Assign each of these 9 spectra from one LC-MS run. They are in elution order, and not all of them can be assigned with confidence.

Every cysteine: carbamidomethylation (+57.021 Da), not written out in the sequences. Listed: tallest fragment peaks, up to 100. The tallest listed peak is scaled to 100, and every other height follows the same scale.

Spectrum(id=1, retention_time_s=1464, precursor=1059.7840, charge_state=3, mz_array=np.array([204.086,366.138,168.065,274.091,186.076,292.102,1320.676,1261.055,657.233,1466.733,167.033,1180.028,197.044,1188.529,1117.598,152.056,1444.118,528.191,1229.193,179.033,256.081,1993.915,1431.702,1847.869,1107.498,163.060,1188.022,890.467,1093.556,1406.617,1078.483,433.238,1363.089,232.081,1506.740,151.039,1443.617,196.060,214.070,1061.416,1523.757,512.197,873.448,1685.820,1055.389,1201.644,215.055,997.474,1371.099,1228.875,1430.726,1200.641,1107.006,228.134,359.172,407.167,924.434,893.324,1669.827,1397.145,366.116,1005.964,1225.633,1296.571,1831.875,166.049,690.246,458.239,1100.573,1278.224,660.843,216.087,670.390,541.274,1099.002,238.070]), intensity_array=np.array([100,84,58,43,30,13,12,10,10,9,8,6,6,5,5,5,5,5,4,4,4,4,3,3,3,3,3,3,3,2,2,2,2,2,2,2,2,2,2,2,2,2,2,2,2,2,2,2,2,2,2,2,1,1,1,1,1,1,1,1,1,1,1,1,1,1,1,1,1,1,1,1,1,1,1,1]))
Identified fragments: 433.238 = y4 | 890.467 = y8 | 228.134 = b2 | 873.448 = y8-NH3 | 168.065 = HexNAc-2H2O oxonium | 186.076 = HexNAc-H2O oxonium | 204.086 = HexNAc oxonium | 274.091 = NeuAc-H2O oxonium | 292.102 = NeuAc oxonium | 366.138 = HexHexNAc oxonium | 512.197 = HexHexNAcFuc oxonium | 528.191 = Hex2HexNAc oxonium | 657.233 = HexHexNAcNeuAc oxonium | 660.843 = Y1++ | 924.434 = Y4++ | 1117.598 = Y0 | 1320.676 = Y1 | 1466.733 = Y1+Fuc | 1523.757 = Y2 | 1669.827 = Y2+Fuc | 1685.820 = Y3 | 1847.869 = Y4 | 359.172 = internal-PFN | 458.239 = internal-PFNV
Plausible peptides: {"VQPFN[Glycan:HexNAc4Hex5Fuc1NeuAc1]VTQGK": 0.90}

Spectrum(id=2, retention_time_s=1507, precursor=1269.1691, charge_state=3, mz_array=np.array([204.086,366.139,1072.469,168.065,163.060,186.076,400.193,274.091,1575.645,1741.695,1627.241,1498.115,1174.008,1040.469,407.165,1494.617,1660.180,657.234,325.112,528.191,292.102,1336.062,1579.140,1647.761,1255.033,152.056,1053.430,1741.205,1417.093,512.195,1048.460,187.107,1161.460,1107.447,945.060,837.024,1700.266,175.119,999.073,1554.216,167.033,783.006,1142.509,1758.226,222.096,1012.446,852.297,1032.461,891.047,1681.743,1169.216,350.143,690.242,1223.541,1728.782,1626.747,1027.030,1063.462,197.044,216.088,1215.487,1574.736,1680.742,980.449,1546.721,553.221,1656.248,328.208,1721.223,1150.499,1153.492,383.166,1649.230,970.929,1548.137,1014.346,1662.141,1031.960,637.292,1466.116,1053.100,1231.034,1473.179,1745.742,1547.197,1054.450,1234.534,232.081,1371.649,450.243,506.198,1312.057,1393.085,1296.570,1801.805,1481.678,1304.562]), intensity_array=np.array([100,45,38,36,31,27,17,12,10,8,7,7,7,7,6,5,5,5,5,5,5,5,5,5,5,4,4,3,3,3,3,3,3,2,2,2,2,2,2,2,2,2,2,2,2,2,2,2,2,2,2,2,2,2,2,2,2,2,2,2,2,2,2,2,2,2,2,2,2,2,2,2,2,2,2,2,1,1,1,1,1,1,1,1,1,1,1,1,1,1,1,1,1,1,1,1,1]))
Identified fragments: none
Plausible peptides: not identified

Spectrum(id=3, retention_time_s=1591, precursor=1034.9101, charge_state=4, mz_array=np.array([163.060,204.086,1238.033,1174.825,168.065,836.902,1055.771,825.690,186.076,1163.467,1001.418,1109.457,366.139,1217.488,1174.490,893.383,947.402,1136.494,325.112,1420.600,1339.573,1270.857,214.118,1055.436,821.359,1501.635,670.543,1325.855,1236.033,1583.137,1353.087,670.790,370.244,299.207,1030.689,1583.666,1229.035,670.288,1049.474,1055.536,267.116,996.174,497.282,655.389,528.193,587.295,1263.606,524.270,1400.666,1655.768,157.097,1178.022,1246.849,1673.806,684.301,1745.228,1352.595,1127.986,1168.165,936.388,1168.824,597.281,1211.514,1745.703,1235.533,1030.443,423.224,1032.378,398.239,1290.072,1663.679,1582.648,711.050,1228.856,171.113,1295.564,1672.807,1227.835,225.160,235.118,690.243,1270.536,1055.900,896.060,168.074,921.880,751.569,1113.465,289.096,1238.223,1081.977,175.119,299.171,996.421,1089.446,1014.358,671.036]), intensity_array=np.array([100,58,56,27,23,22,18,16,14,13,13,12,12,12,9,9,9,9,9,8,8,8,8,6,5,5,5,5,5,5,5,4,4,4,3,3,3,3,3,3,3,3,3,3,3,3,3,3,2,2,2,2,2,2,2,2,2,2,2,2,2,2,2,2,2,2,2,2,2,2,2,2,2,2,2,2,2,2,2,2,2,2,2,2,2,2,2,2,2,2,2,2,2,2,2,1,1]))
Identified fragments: 423.224 = y3 | 524.270 = y4 | 684.301 = y5 | 821.359 = y6 | 936.388 = y7 | 1049.474 = y8 | 1263.606 = y10 | 1400.666 = y11 | 267.116 = a2 | 168.065 = HexNAc-2H2O oxonium | 186.076 = HexNAc-H2O oxonium | 204.086 = HexNAc oxonium | 366.139 = HexHexNAc oxonium | 528.193 = Hex2HexNAc oxonium | 670.288 = Y2++++ | 825.690 = Y1+++ | 893.383 = Y2+++ | 947.402 = Y3+++ | 1001.418 = Y4+++ | 1055.436 = Y5+++ | 1136.494 = Y0++ | 1238.033 = Y1++ | 1339.573 = Y2++ | 1420.600 = Y3++ | 1501.635 = Y4++ | 1582.648 = Y5++ | 670.543 = Y2++++ isotope | 670.790 = Y2++++ 2nd isotope | 671.036 = Y2++++ 3rd isotope | 1055.771 = Y5+++ isotope | 1583.137 = Y5++ isotope
Plausible peptides: {"MYN[Glycan:HexNAc2Hex9]CTTTHTLLDHCTFEK": 0.90}

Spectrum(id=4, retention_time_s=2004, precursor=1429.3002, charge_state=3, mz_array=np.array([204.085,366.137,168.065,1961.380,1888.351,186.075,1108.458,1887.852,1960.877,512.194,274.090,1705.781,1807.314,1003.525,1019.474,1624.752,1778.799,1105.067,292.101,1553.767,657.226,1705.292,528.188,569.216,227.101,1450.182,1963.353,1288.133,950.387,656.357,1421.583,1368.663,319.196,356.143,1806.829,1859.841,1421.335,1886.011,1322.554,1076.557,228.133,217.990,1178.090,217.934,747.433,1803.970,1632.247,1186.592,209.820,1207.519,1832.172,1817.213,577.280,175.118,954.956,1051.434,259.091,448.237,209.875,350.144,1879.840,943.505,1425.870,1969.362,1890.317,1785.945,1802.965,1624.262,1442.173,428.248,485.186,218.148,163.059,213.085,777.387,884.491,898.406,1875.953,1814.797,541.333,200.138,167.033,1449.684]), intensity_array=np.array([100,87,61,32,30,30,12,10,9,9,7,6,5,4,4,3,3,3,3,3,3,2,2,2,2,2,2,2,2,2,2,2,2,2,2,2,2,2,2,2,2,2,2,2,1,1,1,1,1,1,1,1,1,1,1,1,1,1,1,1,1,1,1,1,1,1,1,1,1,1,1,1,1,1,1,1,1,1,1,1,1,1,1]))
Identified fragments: 175.118 = y1 | 747.433 = y7 | 884.491 = y8 | 168.065 = HexNAc-2H2O oxonium | 186.075 = HexNAc-H2O oxonium | 204.085 = HexNAc oxonium | 366.137 = HexHexNAc oxonium | 512.194 = HexHexNAcFuc oxonium | 528.188 = Hex2HexNAc oxonium | 1003.525 = Y1++ | 1076.557 = Y1+Fuc++ | 1105.067 = Y2++ | 1178.090 = Y2+Fuc++ | 1802.965 = Y0 | 1803.970 = Y0 isotope
Plausible peptides: {"SVTLQIYNHSLTLSAR plus an N-glycan near 2483 Da; its composition is open": 0.90}

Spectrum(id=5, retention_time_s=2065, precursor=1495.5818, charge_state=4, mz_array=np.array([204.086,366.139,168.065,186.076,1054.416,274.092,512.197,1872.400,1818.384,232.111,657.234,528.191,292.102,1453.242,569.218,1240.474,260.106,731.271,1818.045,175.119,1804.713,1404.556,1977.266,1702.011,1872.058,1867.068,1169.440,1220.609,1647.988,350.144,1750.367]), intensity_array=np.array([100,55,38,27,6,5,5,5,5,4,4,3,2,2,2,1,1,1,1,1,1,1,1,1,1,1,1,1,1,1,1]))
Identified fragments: none
Plausible peptides: no peptide assigned

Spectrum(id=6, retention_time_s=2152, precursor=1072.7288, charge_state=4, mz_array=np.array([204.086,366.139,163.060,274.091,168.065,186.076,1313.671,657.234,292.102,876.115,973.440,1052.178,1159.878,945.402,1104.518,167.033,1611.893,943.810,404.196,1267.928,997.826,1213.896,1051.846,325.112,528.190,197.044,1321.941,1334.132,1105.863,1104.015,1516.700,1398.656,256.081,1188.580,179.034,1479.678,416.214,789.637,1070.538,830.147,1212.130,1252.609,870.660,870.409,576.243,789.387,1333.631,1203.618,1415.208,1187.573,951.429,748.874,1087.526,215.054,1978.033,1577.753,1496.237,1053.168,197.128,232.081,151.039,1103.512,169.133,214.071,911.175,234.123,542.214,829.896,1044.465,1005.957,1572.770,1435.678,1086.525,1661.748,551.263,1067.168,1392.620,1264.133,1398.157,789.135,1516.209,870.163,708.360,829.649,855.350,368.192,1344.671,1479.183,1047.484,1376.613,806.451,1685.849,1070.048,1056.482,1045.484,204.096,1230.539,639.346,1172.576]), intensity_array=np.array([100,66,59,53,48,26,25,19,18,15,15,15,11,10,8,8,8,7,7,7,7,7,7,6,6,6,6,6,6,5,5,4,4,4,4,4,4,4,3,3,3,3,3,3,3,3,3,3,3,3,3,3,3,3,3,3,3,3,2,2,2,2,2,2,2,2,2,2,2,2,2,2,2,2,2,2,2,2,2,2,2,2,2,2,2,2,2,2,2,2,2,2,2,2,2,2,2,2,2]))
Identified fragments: 404.196 = y3 | 551.263 = y4 | 945.402 = y7 | 1044.465 = y8 | 1172.576 = y9 | 1572.770 = y13 | 1685.849 = y14 | 197.128 = b2 | 368.192 = b4 | 639.346 = b7 | 169.133 = a2 | 168.065 = HexNAc-2H2O oxonium | 186.076 = HexNAc-H2O oxonium | 204.086 = HexNAc oxonium | 366.139 = HexHexNAc oxonium | 528.190 = Hex2HexNAc oxonium | 789.135 = Y4++++ | 829.649 = Y5++++ | 876.115 = Y1+++ | 943.810 = Y2+++ | 997.826 = Y3+++ | 1051.846 = Y4+++ | 1105.863 = Y5+++ | 1212.130 = Y0++ | 1313.671 = Y1++ | 1415.208 = Y2++ | 1496.237 = Y3++ | 542.214 = internal-PCHF | 789.387 = Y4++++ isotope | 789.637 = Y4++++ 2nd isotope | 829.896 = Y5++++ isotope | 830.147 = Y5++++ 2nd isotope | 1052.178 = Y4+++ isotope
Plausible peptides: {"VPGNVTAVLGETLKVPCHFPCK, glycosylated (about 1865 Da of glycan, composition uncertain)": 0.90}

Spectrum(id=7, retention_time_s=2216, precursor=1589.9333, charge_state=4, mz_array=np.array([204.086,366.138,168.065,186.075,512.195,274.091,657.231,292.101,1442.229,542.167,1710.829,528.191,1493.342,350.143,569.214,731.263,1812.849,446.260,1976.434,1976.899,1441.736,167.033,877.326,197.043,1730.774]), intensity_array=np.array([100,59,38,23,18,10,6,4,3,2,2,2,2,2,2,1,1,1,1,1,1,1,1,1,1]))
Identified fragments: none
Plausible peptides: none found

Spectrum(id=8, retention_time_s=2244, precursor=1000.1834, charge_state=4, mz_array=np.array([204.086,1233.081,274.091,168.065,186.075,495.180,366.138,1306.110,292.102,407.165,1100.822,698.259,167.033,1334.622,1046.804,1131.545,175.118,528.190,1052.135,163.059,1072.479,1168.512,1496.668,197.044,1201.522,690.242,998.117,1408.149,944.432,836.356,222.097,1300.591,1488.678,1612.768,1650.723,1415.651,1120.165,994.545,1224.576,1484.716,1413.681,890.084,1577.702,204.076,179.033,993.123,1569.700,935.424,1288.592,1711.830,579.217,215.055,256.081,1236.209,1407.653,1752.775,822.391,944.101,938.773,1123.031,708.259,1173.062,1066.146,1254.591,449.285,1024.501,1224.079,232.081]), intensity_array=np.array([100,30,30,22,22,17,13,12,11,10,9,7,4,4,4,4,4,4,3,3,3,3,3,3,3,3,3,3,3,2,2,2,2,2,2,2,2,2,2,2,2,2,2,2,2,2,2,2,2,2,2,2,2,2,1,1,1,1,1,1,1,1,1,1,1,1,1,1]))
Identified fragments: 175.118 = y1 | 579.217 = y4 | 708.259 = y5 | 836.356 = y6 | 935.424 = y7 | 1072.479 = y8 | 1201.522 = y9 | 1300.591 = y10 | 1413.681 = y11 | 1484.716 = y12 | 1612.768 = y13 | 1711.830 = y14 | 690.242 = y5-H2O | 168.065 = HexNAc-2H2O oxonium | 186.075 = HexNAc-H2O oxonium | 204.086 = HexNAc oxonium | 274.091 = NeuAc-H2O oxonium | 292.102 = NeuAc oxonium | 366.138 = HexHexNAc oxonium | 528.190 = Hex2HexNAc oxonium | 822.391 = Y1+++ | 890.084 = Y2+++ | 938.773 = Y2+Fuc+++ | 944.101 = Y3+++ | 998.117 = Y4+++ | 1052.135 = Y5+++ | 1131.545 = Y0++ | 1233.081 = Y1++ | 1306.110 = Y1+Fuc++ | 1334.622 = Y2++ | 1407.653 = Y2+Fuc++ | 1415.651 = Y3++ | 1496.668 = Y4++ | 1577.702 = Y5++ | 944.432 = Y3+++ isotope | 1408.149 = Y2+Fuc++ isotope
Plausible peptides: {"TN[Glycan:HexNAc4Hex3Fuc1NeuAc1]STFVQALVEHVKEECDR": 0.90}

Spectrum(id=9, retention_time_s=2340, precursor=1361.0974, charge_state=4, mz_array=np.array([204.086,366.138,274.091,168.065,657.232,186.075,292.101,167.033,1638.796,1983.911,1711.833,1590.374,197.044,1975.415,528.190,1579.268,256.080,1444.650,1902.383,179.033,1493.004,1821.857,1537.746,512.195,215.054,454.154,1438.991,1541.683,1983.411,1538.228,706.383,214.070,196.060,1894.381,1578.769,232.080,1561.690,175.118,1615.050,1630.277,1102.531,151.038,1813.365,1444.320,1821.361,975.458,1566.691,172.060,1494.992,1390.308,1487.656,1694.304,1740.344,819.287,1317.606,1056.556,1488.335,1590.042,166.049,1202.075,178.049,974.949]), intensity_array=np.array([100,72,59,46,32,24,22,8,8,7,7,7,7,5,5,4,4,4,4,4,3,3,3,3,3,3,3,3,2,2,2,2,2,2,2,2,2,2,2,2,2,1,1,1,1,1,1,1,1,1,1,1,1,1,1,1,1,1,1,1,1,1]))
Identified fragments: none
Plausible peptides: no reliable match

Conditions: Proteolysis was carried out with trypsin. Frag. method: HCD.